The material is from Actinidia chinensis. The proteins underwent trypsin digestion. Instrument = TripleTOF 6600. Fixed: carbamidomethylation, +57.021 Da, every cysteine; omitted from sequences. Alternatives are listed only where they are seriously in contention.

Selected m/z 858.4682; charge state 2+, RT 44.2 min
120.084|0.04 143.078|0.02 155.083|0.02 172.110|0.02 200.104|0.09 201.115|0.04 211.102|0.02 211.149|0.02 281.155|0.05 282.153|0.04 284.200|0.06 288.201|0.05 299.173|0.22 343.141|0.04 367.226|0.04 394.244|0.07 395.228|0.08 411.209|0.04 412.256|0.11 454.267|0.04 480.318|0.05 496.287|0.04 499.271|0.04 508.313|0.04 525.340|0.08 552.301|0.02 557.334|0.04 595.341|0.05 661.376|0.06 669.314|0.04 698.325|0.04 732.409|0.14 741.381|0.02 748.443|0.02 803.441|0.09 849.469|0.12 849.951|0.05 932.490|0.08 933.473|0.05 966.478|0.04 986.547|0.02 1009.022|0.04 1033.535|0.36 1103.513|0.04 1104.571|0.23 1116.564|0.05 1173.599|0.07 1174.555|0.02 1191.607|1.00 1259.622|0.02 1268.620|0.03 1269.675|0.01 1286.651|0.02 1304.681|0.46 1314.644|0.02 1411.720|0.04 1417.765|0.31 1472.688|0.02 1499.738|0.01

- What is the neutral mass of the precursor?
  By the relation M = (m/z − 1.00728) × 2, M is 1714.922 Da.

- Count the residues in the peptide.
  Residue count: 16.

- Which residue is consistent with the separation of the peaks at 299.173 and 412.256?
  The gap amounts to 113.083; the matching residue is leucine or isoleucine (L/I) at residue mass 113.084.

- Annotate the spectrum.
  172.11 is a2, 200.10 is b2, 281.16 is b3-H2O, 284.20 is AVL internal, 288.20 is y2, 299.17 is b3, 394.24 is b4-H2O, 395.23 is b4-NH3, 412.26 is b4, 508.31 is b5-NH3, 525.34 is b5, 595.34 is b6-NH3, 661.38 is y5, 732.41 is y6, 803.44 is y7, 849.47 is parent-H2O++, 849.95 is parent-NH3++, 932.49 is y8, 1033.54 is y9, 1104.57 is y10, 1173.60 is y11-H2O, 1174.56 is y11-NH3, 1191.61 is y11, 1304.68 is y12, 1411.72 is b14-NH3, 1417.77 is y13

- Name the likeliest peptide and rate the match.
    QAVLLSATEAAEMILR, 99%

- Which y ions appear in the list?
  y2, y5, y6, y7, y8, y9, y10, y11, y12 and y13.